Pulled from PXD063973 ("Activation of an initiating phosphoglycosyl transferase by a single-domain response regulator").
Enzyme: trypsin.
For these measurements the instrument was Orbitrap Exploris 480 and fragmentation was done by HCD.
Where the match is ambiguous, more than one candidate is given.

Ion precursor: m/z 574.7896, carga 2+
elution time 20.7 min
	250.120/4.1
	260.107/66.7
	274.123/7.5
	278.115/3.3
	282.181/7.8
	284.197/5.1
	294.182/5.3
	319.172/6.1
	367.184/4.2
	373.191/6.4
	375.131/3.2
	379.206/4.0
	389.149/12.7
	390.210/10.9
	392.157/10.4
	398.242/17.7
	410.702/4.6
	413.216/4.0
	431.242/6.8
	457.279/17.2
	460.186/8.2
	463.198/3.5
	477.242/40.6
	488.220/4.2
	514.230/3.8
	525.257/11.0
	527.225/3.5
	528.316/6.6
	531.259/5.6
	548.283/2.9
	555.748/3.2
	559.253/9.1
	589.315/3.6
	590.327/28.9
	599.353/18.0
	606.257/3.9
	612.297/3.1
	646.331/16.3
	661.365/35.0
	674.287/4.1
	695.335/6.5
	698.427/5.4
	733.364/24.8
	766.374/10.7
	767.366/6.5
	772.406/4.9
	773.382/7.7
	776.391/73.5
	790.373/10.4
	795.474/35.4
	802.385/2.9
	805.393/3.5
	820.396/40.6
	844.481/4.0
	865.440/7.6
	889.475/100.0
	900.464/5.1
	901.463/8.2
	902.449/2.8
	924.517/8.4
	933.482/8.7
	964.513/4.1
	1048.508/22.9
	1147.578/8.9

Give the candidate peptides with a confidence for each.
VC[+57.0215]LDALSASGR, probability 0.99

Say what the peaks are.
889.475: y(9) | 776.391: y(8) | 260.107: b(2) | 477.242: y(5) | 661.365: y(7) | 590.327: y(6) | 389.149: int(C[+57.0215]LD) | 525.257: y(10)(2+) | 390.210: y(4) | 559.253: b(5) | 460.186: int(C[+57.0215]LDA) | 274.123: int(C[+57.0215]L) | 373.191: b(3) | 319.172: y(3) | 531.259: a(5) | 488.220: b(4)
Apparently also in the isolation window: LANNYVDISSGSAHFK/3 at m/z 574.95, with 294.182: y(2) | 413.216: b(4) | 431.242: y(3) | 646.331: y(6) | 733.364: y(7) | 790.373: b(7) | 820.396: y(8) | 933.482: y(9) | 1048.508: y(10) | 1147.578: y(11)